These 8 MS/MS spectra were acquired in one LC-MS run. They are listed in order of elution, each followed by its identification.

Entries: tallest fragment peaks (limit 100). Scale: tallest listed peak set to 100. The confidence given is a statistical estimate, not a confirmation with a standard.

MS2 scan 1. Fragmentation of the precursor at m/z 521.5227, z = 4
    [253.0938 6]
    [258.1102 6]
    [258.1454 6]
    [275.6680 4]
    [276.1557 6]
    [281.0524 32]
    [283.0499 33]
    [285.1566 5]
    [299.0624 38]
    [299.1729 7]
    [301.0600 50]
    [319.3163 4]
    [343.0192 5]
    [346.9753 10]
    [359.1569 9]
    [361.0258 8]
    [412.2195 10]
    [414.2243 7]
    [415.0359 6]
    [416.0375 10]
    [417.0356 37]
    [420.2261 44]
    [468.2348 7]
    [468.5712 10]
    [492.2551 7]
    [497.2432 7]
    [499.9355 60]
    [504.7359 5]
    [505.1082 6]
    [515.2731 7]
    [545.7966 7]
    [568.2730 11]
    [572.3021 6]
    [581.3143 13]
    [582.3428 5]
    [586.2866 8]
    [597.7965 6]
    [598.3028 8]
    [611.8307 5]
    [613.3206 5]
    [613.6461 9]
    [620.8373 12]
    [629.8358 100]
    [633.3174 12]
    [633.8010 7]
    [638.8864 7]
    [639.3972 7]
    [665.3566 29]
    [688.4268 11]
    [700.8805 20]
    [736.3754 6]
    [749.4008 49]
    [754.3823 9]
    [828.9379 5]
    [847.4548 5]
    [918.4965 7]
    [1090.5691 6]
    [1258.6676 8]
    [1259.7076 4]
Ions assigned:
258.11  int AEG
258.15  y2-H2O
276.16  y2
299.17  b4
359.16  int AEGT
412.22  int PATAA
420.23  y12 3+
499.94  y15 3+
545.80  y10 2+
568.27  b7-H2O
572.30  y11-H2O 2+
581.31  y11 2+
586.29  b7
620.84  y12-H2O 2+
629.84  y12 2+
665.36  y13 2+
700.88  y14 2+
736.38  b9-H2O
749.40  y15 2+
754.38  b9
847.45  y7
918.50  y8
1090.57  y10
1258.67  y12
Matches:
  GAVAEGTPAAPATAAGEKKEEK 90%

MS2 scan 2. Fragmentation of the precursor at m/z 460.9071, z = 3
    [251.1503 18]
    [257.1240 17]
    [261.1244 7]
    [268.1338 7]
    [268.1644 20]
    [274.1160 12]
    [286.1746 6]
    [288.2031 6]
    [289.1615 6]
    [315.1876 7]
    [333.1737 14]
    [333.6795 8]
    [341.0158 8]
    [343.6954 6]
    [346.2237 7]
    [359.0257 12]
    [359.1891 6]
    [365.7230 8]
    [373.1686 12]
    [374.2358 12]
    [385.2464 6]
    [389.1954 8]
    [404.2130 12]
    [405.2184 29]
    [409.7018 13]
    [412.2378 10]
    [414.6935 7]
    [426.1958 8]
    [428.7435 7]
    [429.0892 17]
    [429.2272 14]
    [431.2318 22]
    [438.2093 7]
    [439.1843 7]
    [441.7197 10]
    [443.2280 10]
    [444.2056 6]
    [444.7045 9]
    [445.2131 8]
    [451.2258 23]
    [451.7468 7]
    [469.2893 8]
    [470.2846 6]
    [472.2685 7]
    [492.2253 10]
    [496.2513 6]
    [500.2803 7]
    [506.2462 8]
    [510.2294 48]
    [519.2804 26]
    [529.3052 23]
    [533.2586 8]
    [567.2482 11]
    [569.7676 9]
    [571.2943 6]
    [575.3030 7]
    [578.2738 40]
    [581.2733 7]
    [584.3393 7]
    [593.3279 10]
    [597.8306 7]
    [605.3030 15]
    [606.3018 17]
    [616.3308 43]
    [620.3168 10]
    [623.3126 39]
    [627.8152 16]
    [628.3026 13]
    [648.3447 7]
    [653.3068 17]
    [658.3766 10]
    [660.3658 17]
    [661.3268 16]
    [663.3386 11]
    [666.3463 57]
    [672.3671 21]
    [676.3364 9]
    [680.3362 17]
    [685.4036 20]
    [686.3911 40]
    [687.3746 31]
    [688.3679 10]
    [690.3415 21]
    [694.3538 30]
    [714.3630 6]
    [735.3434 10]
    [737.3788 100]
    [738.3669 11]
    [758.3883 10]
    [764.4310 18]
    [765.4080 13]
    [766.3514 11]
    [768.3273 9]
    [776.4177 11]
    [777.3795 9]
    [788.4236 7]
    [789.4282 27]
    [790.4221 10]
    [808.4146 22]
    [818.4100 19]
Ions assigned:
359.19  y3
472.27  y4
492.23  b5-H2O
510.23  b5
529.31  y5
605.30  b6-H2O
616.33  y6
623.31  b6
676.34  b7-H2O
687.37  y7
694.35  b7
Matches:
  AHTEALAASGLDPK 99%

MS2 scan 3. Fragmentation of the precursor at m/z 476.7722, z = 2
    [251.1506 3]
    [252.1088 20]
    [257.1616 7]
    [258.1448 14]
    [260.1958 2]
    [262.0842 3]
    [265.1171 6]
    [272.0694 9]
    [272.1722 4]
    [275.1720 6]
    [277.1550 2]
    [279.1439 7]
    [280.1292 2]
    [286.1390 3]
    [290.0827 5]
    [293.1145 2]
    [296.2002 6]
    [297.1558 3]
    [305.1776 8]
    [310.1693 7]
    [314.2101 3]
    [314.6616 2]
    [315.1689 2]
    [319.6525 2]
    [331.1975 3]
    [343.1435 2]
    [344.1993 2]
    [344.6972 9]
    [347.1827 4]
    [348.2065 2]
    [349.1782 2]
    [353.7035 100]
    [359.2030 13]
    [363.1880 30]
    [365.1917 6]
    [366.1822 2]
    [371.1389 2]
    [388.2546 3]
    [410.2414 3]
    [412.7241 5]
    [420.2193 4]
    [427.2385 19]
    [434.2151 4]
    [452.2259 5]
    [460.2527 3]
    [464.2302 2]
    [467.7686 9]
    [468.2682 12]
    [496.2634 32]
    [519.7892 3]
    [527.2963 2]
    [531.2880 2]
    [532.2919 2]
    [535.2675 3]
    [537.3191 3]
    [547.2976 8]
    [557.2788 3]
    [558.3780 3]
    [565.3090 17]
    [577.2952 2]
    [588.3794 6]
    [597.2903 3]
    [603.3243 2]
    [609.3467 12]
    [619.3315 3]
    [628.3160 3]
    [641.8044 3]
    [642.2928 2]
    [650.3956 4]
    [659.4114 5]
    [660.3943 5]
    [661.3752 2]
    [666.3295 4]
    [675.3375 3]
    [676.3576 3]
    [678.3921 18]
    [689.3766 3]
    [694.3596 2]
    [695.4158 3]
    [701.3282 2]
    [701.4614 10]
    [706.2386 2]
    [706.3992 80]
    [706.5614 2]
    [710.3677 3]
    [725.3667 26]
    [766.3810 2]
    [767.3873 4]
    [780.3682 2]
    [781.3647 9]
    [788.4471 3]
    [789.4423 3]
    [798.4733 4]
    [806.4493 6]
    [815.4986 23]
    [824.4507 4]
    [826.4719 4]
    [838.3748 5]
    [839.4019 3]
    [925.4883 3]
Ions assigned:
272.17  y2
305.18  y5 2+
344.20  b3
344.70  y6-H2O 2+
348.21  int PLH
353.70  y6 2+
359.20  y3
427.24  y7 2+
467.77  precursor-H2O 2+
496.26  y4
532.29  int PLHSP
609.35  y5
689.38  y6-NH3
706.40  y6
Matches:
  VFPLHSPR 99%
Another precursor seems to contribute: HNLSLLQK (2+), giving b2 252.11, y2 275.17, b3 365.19, y3 388.25, b4 452.23, b5 565.31, b6 678.39, y6 701.46, b7 806.45, y7 815.50

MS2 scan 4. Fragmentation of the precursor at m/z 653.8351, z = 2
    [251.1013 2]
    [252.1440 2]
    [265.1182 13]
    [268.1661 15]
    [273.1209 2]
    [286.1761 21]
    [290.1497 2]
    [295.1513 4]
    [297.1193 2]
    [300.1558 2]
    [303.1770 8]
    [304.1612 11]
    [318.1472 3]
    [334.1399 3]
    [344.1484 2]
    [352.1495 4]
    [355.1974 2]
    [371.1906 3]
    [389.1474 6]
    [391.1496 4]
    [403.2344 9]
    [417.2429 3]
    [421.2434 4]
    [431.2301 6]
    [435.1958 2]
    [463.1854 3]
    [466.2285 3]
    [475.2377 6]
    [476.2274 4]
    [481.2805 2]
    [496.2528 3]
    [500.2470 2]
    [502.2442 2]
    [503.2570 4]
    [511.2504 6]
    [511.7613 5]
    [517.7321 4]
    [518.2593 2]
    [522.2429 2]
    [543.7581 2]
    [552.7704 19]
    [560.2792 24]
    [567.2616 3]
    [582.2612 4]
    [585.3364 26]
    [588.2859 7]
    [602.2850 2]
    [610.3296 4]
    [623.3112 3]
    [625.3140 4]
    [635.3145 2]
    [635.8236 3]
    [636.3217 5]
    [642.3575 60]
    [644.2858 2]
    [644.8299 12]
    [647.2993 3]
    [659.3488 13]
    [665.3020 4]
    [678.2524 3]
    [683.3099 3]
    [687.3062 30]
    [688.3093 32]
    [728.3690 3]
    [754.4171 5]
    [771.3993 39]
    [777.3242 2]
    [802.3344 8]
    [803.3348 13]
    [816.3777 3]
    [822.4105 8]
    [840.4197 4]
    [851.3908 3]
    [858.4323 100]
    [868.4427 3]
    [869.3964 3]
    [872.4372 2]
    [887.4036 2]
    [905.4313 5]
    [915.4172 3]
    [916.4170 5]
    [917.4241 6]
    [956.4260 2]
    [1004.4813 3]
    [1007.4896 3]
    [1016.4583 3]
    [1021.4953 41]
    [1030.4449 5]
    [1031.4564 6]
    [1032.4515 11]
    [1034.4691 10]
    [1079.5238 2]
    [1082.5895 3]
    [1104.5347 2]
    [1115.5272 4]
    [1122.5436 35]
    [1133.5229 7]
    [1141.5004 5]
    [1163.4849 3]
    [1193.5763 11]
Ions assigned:
251.10  int YS
265.12  int TY
268.17  b3-H2O
286.18  b3
304.16  y2
334.14  int TYS-H2O
352.15  int TYS
417.24  y3
431.23  b4-H2O
502.24  y9-H2O 2+
511.25  y9 2+
518.26  b5-H2O
552.77  y10-H2O 2+
585.34  y5
588.29  y11-H2O 2+
642.36  y6
644.83  precursor-H2O 2+
647.30  b6-H2O
771.40  y7
840.42  y8-H2O
858.43  y8
1021.50  y9
1104.53  y10-H2O
1122.54  y10
1193.58  y11
Matches:
  LATYSEGPAIER 99%
Another precursor seems to contribute: AAMDLDPDGDGAR (2+), giving y3 303.18, b4 389.15, y7 687.31, y8 802.33, y9 915.42, y10 1030.44

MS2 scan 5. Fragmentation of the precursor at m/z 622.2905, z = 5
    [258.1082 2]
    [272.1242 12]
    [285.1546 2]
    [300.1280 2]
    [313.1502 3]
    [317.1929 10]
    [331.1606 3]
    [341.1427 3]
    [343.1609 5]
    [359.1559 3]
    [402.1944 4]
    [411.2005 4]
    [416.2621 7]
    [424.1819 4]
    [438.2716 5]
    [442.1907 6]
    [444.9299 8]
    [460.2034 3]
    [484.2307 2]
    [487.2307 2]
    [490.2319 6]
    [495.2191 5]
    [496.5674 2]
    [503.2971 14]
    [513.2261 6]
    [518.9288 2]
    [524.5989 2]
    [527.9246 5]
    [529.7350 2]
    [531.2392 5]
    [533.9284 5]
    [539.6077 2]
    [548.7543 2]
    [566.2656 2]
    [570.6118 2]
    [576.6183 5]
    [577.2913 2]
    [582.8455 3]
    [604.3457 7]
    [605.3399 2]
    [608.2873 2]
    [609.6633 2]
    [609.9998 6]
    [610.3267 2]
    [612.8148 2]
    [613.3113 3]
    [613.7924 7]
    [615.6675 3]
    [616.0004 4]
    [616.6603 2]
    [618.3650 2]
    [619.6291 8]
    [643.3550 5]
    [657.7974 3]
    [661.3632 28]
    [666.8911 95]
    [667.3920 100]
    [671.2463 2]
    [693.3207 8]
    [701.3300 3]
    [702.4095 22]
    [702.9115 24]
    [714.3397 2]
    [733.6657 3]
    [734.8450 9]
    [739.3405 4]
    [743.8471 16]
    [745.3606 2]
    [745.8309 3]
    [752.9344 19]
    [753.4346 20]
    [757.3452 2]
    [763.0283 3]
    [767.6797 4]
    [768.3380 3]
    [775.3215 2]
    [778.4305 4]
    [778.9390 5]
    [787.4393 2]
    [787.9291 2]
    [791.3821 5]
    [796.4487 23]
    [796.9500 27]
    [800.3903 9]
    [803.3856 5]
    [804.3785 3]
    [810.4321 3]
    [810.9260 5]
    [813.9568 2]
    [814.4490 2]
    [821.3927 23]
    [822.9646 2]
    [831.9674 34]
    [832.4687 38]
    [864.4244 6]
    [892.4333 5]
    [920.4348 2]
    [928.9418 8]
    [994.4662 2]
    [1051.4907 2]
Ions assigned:
300.13  int NNA
317.19  y3
402.19  y8-H2O 2+
411.20  y8 2+
416.26  y4
484.23  b9 2+
495.22  y10-NH3 2+
503.30  y5
513.23  b5-H2O
531.24  b5
533.93  b15 3+
548.75  b10 2+
576.62  b16 3+
604.35  y6
619.63  b17 3+
643.36  y7-H2O
657.80  b12 2+
661.36  y7
693.32  b13 2+
701.33  b19 3+
734.85  b14-H2O 2+
739.34  b20 3+
743.85  b14 2+
745.83  y14-H2O 2+
763.03  b21 3+
791.38  b15-H2O 2+
800.39  b15 2+
803.39  y8-H2O
804.38  y8-NH3
821.39  y8
864.42  b16 2+
892.43  y9
920.43  b17-NH3 2+
928.94  b17 2+
994.47  b18 2+
1051.49  b19 2+
Matches:
  KGEESGHNKEFAATLQEMNNAC(cam)GTSVAAR 99%

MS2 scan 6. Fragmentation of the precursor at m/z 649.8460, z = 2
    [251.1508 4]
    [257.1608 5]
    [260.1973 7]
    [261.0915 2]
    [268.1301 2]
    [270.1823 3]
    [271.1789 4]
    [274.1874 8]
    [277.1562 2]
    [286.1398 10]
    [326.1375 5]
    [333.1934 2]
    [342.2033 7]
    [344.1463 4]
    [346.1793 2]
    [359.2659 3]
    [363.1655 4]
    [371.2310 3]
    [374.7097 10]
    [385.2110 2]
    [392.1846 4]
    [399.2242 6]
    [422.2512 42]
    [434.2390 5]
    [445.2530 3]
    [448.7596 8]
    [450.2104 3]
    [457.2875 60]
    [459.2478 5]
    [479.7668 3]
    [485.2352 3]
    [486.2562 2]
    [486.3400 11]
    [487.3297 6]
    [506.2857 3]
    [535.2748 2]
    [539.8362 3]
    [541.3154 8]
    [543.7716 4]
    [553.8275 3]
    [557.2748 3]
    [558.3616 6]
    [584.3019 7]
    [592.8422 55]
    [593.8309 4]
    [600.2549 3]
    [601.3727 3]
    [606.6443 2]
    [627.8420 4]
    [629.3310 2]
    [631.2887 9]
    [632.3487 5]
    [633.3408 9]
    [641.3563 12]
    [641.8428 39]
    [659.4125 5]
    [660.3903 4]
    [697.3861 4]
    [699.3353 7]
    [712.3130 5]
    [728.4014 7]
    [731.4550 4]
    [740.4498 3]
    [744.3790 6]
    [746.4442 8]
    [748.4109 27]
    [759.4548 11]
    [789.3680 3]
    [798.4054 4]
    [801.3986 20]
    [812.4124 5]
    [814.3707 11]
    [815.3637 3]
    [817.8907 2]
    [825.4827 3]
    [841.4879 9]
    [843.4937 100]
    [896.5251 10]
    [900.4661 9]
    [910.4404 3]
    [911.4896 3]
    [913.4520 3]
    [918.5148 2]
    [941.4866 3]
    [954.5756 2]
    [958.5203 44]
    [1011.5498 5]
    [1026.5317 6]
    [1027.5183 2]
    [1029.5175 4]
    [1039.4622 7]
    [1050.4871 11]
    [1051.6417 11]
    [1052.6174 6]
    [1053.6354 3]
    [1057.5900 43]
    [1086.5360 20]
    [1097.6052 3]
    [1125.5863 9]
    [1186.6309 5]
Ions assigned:
270.18  b3
371.23  a4
399.22  b4
459.25  y3
543.77  y10 2+
584.30  y11-H2O 2+
631.29  y5
744.38  y6
801.40  y7
900.47  y8
1029.52  y9
1086.54  y10
Matches:
  LVGEVGLGDFHR 90%

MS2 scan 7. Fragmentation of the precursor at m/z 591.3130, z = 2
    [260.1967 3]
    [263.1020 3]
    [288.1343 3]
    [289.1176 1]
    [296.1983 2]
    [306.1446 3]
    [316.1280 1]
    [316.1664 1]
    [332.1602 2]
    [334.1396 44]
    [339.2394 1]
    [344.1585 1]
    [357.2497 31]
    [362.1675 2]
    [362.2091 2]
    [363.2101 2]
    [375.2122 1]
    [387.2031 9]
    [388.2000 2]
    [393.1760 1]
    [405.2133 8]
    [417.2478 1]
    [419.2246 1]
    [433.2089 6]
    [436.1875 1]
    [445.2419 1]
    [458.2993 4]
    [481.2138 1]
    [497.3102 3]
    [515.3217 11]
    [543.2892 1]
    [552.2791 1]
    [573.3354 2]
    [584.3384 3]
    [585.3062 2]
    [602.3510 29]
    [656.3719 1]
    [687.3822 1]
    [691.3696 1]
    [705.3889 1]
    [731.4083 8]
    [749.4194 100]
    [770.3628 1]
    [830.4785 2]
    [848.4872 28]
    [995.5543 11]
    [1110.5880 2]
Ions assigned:
260.20  y2
263.10  int DF
306.14  a3
316.13  b3-H2O
334.14  b3
339.24  y3-H2O
357.25  y3
375.21  y7 2+
393.18  int FSGT
405.21  a4
433.21  b4
458.30  y4
497.31  y5-H2O
515.32  y5
584.34  y6-H2O
602.35  y6
731.41  y7-H2O
749.42  y7
830.48  y8-H2O
848.49  y8
995.55  y9
1110.59  y10
Matches:
  ADFVFSGTPIK 99%

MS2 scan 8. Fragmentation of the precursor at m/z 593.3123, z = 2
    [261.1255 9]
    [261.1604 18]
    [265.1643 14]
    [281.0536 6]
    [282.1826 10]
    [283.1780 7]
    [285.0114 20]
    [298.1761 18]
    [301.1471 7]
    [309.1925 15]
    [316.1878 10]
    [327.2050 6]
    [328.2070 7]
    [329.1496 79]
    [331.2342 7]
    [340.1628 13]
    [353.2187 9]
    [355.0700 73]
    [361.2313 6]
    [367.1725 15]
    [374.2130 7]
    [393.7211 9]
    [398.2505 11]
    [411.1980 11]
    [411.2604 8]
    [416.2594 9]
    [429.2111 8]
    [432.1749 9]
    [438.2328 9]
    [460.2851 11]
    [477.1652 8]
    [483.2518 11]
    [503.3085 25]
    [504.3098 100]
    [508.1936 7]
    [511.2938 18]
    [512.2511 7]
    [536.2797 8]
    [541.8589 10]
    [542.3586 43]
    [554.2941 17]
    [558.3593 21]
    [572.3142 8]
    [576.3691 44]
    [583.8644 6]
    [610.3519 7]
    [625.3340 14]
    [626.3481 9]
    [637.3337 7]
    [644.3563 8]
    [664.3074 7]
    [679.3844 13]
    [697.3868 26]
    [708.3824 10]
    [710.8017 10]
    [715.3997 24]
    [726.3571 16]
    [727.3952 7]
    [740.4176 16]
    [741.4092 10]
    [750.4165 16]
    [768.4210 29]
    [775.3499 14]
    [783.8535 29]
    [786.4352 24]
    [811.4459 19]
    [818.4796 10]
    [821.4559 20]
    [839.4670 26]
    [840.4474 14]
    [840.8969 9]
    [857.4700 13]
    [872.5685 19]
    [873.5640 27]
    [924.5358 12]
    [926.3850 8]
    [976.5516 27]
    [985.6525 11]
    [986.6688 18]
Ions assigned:
298.18  b3-H2O
316.19  b3
329.15  y2
411.26  b4-H2O
626.35  b7-H2O
644.36  b7
697.39  b8-H2O
715.40  b8
768.42  b9-H2O
786.44  b9
839.47  b10-H2O
857.47  b10
Matches:
  TLTLSAGAAAYF 90%

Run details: Sample source (organism): Myxococcus xanthus DK 1622. Conditions of this sample: strain: DK1622 background; material: cells. Protease for the digest: trypsin. Spectra were recorded on Orbitrap Exploris 480 using HCD fragmentation.